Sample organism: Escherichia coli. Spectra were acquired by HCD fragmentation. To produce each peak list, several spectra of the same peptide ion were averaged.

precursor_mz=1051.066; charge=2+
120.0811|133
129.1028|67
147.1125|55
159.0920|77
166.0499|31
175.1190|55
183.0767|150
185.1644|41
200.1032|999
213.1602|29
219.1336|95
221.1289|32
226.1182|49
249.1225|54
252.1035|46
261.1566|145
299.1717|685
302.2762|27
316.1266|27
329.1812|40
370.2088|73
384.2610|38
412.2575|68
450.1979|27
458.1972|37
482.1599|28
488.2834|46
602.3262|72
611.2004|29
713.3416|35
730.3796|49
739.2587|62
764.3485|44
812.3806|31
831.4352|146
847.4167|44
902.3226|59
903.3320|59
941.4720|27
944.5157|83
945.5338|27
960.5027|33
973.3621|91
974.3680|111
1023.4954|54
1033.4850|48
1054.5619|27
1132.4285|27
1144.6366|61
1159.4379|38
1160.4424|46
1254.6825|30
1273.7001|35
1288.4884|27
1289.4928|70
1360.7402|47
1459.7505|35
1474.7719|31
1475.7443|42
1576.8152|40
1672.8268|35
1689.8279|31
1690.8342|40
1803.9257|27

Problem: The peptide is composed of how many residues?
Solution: 19 residues.

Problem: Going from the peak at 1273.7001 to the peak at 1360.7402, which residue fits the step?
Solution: The peaks are 87.0401 apart, matching serine (S) with residue mass 87.0320.

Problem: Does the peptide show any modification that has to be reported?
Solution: Yes, modified as follows: oxidation on L9.

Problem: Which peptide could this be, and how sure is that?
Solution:
1. AQVINTNSL[Oxidation]SLITQNNINK (0.99)

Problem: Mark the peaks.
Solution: 129.1028 -> y1-H2O+; 147.1125 -> y1+; 183.0767 -> b2-NH3+; 185.1644 -> internal VI-CO; 200.1032 -> b2+; 213.1602 -> internal VI; 261.1566 -> y2+; 299.1717 -> b3+; 329.1812 -> internal INT; 384.2610 -> a4+; 412.2575 -> b4+; 458.1972 -> internal TQNN; 488.2834 -> y4+; 602.3262 -> y5+; 730.3796 -> y6+; 831.4352 -> y7+; 944.5157 -> y8+; 945.5338 -> y8+ isotope; 1144.6366 -> y10+; 1273.7001 -> y11+; 1360.7402 -> y12+; 1474.7719 -> y13+; 1672.8268 -> y15-NH3+